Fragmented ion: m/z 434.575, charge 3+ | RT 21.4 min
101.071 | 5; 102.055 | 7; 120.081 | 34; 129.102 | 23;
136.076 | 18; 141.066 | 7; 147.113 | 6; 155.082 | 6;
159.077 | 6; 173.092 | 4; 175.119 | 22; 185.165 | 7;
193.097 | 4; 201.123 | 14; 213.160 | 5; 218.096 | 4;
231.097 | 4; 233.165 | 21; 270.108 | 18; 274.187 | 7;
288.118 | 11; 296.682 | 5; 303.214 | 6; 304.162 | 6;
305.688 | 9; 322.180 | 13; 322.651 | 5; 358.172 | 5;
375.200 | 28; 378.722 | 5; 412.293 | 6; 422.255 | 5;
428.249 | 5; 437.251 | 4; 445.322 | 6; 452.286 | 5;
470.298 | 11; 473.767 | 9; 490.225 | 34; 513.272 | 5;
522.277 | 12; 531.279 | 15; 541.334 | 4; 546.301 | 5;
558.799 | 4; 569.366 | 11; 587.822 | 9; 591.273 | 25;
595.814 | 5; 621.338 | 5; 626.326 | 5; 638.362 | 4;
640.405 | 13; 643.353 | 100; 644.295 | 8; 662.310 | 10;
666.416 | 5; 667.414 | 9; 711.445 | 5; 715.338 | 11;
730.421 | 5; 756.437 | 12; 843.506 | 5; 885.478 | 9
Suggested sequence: DLKLVAATDAER
Posterior probability: 99%
Alternative assignments: none close
Modified residues: none
Molecular formula: C55H96N16O20
Intensity explained: 36%
Protein: Uncharacterized protein (Amuc_1473, B2UL22)
Position in protein: 300-311
Measured neutral mass: 1300.703 Da
Order taken from the database: D1-L4
Assignments: {"175.119": "y1+", "304.162": "y2+", "375.200": "y3+", "490.225": "y4+", "591.273": "y5+", "662.310": "y6+", "470.298": "b4+", "569.366": "b5+", "640.405": "b6+", "711.445": "b7+", "358.172": "y3-NH3+", "644.295": "y6-H2O+", "322.651": "y6-H2O++", "715.338": "y7-H2O+", "452.286": "b4-H2O+", "201.123": "a2+", "270.108": "internal-ATD-H2O", "288.118": "internal-ATD", "412.293": "internal-KLVA", "102.055": "immonium E"}
Probable co-eluting peptide: LFGTEIPNEKR/3 at m/z 435.24, with y2+ 303.214, y4+ 546.301, y5+ 643.353, y6+ 756.437, y7+ 885.478

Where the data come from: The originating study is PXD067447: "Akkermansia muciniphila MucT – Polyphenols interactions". The sample originates from Akkermansia muciniphila ATCC BAA-835. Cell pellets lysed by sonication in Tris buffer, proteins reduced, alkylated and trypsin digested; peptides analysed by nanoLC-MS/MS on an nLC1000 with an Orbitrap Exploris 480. Digested with trypsin. The measurements used Orbitrap Exploris 480 as the mass spectrometer and HCD for fragmentation.